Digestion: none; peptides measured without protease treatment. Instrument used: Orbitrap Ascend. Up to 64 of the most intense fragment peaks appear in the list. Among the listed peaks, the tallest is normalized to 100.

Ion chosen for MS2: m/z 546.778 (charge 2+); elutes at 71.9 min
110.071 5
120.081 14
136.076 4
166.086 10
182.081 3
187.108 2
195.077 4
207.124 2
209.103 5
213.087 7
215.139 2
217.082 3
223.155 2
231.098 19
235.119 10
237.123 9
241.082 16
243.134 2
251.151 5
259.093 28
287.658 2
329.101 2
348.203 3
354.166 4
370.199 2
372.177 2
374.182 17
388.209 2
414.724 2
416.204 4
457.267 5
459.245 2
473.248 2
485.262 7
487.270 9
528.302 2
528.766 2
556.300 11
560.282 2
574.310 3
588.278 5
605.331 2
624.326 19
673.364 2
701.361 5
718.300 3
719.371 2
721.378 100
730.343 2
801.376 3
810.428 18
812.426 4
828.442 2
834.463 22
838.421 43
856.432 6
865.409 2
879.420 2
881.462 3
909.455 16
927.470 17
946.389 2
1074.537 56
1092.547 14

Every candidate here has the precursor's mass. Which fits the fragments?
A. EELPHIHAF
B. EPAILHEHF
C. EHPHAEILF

A, peptide EELPHIHAF.

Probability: 99%
Fragment matches: 166.086 = y1; 237.123 = y2; 374.182 = y3; 487.270 = y4; 624.326 = y5; 721.378 = y6; 834.463 = y7; 259.093 = b2; 372.177 = b3; 719.371 = b6; 856.432 = b7; 927.470 = b8; 473.248 = y8-18(2+); 241.082 = b2-18; 354.166 = b3-18; 588.278 = b5-18; 701.361 = b6-18; 838.421 = b7-18; 909.455 = b8-18; 231.098 = a2; 828.442 = a7; 1092.547 = precursor; 207.124 = int(PH-28); 209.103 = int(HA); 215.139 = int(EL-28); 223.155 = int(HI-28); 235.119 = int(PH); 243.134 = int(EL); 251.151 = int(HI); 348.203 = int(LPH); 388.209 = int(HIH); 459.245 = int(HIHA); 485.262 = int(PHIH); 556.300 = int(PHIHA); 110.071 = immonium H; 120.081 = immonium F